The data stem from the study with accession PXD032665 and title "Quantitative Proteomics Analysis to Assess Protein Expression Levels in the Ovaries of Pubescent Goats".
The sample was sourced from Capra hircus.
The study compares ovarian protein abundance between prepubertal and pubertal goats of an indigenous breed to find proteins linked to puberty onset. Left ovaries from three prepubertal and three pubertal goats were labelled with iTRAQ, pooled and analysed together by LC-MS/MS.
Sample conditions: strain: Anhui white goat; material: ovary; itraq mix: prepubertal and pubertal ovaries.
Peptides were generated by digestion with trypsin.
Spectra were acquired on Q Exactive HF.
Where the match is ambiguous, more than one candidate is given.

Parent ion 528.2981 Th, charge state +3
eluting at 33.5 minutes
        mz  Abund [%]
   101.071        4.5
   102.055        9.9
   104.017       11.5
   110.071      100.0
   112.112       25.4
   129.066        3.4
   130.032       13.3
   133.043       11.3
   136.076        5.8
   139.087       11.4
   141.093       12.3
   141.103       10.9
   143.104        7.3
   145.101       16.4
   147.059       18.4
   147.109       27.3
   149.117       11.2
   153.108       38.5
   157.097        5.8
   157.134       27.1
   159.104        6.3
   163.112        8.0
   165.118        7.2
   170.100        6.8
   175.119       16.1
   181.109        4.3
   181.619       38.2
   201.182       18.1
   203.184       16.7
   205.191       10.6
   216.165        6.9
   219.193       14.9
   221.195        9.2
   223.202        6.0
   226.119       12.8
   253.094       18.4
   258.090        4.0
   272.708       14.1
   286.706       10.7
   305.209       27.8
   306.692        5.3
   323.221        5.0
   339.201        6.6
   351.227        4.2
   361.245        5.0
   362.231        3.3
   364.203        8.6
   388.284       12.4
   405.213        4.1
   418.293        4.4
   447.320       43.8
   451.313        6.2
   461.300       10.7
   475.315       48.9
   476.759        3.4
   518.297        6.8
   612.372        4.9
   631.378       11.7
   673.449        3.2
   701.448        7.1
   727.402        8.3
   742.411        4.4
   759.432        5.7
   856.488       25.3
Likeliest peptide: [+304.2054]-IH[+57.0215]DPQLLTER, medium
Neutral mass: 1581.872 Da
Explained peaks: imm Q 101.07; imm E 102.06; imm H 110.07; y1 175.12; b2++ 306.69; PQL internal 339.20; b3++ 364.20; y3 405.21; b1 418.29; b5++ 476.76; y4 518.30; b2 612.37; y5 631.38; b3 727.40; y6-NH3 742.41; y6 759.43; y7 856.49